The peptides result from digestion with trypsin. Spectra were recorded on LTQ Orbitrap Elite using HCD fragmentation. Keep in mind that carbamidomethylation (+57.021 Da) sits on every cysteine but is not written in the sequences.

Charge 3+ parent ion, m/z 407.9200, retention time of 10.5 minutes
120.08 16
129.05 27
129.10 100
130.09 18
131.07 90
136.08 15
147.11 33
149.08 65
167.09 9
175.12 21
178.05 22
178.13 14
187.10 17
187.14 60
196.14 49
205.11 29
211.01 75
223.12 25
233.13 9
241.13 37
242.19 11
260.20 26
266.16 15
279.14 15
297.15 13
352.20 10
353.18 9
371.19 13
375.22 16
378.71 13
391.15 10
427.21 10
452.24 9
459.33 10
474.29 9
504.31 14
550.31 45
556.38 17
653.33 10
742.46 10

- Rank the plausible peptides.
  {"TLHKWPALKK": "98%"}

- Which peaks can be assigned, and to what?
  129.10 (y1-H2O), 130.09 (y1-NH3), 147.11 (y1), 187.14 (a2), 352.20 (b3), 459.33 (y4), 504.31 (y8 2+), 556.38 (y5), 742.46 (y6)

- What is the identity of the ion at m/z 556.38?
  Ion y5 is the peak at m/z 556.38: the last 5 residues (PALKK), charge 1+.

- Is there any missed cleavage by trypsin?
  Missed after K4 and K9; count 2.

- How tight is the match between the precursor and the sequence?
  That is an error of -1.0 ppm, since the calculated m/z is 407.9204.

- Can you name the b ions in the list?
  b3.